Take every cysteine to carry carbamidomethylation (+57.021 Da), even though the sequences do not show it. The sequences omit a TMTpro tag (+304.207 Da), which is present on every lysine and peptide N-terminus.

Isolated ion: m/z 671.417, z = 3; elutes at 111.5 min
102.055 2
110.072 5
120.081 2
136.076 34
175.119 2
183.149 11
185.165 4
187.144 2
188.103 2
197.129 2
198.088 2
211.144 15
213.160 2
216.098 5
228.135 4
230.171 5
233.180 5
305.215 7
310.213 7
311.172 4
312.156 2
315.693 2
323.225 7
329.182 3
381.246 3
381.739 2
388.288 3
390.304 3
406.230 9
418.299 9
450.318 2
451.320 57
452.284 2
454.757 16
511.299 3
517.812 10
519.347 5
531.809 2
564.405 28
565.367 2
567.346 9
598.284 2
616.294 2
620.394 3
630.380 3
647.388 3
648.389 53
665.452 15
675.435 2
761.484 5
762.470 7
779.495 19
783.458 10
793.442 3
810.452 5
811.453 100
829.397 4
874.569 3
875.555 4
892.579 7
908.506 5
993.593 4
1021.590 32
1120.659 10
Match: LTEYPLVINTLK, probability 0.99
Bonds covered: 11 of 11; Organism: Homo sapiens; Measured neutral mass: 2011.229 Da
What each peak is:
102.055 2 E immonium
110.072 5 ?
120.081 2 ?
136.076 34 Y immonium
175.119 2 ?
183.149 11 PL-CO internal
185.165 4 LV-CO internal
187.144 2 ?
188.103 2 NT-CO internal
197.129 2 ?
198.088 2 NT-H2O internal
211.144 15 PL internal
213.160 2 LV internal
216.098 5 NT internal
228.135 4 IN internal
230.171 5 ?
233.180 5 ?
305.215 7 cleaved tag
310.213 7 PLV internal
311.172 4 INT-H2O internal
312.156 2 ?
315.693 2 ?
323.225 7 ?
329.182 3 INT internal
381.246 3 y4-H2O++
381.739 2 y4-NH3++
388.288 3 ?
390.304 3 a1
406.230 9 ?
418.299 9 b1
450.318 2 ?
451.320 57 y1
452.284 2 ?
454.757 16 ?
511.299 3 ?
517.812 10 ?
519.347 5 b2
531.809 2 ?
564.405 28 y2
565.367 2 ?
567.346 9 ?
598.284 2 ?
616.294 2 ?
620.394 3 a3
630.380 3 b3-H2O
647.388 3 ?
648.389 53 b3
665.452 15 y3
675.435 2 ?
761.484 5 y4-H2O
762.470 7 y4-NH3
779.495 19 y4
783.458 10 a4
793.442 3 b4-H2O
810.452 5 ?
811.453 100 b4
829.397 4 ?
874.569 3 y5-H2O
875.555 4 y5-NH3
892.579 7 y5
908.506 5 b5
993.593 4 a6
1021.590 32 b6
1120.659 10 b7

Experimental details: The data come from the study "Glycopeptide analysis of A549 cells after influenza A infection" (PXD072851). Conditions of this sample: organism: Homo sapiens; influenza A virus; strain: A549; material: cells; fraction: F14. The proteins had been digested by trypsin. Fragmentation | HCD.